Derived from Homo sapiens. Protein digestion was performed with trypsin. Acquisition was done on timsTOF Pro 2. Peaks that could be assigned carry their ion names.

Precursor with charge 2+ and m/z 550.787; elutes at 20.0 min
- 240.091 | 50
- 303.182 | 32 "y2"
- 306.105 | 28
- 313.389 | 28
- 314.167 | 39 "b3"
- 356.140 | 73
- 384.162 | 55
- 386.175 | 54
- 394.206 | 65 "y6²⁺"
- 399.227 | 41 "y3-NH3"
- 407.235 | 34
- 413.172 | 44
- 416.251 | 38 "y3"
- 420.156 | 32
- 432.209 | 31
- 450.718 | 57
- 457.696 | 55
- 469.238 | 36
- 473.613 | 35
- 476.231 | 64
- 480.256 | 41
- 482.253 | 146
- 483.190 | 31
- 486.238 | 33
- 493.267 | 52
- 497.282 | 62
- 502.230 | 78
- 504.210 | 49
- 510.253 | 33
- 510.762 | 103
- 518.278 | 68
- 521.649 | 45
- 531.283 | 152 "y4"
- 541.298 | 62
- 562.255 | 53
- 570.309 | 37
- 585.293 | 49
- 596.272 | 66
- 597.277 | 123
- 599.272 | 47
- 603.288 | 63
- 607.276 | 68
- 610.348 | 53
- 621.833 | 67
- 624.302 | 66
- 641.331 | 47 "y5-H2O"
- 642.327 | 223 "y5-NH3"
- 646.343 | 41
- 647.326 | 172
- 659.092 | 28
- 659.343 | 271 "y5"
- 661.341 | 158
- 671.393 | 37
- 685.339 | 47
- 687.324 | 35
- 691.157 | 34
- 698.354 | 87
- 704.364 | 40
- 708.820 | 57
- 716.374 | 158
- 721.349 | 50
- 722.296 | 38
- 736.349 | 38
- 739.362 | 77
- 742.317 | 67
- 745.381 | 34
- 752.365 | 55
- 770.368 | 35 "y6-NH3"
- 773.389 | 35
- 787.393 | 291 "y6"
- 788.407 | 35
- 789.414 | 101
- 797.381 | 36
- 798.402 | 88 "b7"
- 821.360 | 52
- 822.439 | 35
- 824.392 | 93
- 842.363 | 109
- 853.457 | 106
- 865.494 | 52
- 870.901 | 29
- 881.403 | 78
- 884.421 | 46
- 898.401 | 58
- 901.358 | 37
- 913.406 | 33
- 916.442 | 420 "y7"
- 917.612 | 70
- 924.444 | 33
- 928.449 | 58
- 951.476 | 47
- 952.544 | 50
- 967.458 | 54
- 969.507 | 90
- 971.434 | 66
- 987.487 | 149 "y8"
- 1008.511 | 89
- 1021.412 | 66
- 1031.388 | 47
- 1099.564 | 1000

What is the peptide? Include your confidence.
LAEQQDLQR
Confidence in the match: high

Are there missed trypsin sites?
No site was missed.

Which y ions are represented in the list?
y2, y3, y4, y5, y6, y7 and y8.

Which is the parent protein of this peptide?
Nesprin-2 (SYNE2, Q8WXH0), residues 6063 to 6071.